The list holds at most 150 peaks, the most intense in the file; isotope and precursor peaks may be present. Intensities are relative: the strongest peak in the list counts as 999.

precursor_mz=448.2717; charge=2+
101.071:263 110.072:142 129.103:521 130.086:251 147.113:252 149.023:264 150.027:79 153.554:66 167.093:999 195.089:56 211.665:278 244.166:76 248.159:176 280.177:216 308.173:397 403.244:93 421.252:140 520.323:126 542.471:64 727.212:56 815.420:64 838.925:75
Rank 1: [Carbamidomethyl]-HLIVQTK, 60%; or H[Carbamidomethyl]LIVQTK, 30%
Positional isomers that this scan does not fully resolve.
From protein: Small ribosomal subunit protein bS6 (rpsF, Q0K9E5) | Protein positions: 87-93 | Observed mass: 894.529 Da
Peak identities for the first candidate:
y1	147.113
y2	248.159
b1	195.089
b2	308.173
b3	421.252
b4	520.323
y1-H2O	129.103
y1-NH3	130.086
b3-H2O	403.244
a1	167.093
a2	280.177
immonium Q	101.071
immonium H	110.072

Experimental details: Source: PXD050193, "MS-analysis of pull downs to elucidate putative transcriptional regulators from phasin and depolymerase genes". organism=Cupriavidus necator H16. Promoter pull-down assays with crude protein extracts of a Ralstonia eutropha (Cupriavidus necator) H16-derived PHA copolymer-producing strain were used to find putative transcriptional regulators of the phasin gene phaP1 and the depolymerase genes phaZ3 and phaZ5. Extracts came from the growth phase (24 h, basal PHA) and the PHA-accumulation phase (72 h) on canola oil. Experimental condition: strain: Re2058/pCB113 (derived from H16); material: promoter pull-down eluate from crude protein extract; medium: mineral salts medium with canola oil and urea; treatment: promoter DNA pull-down. Digest: trypsin. Measured on Q Exactive HF. Note that fragments of known charge are reported as if singly charged.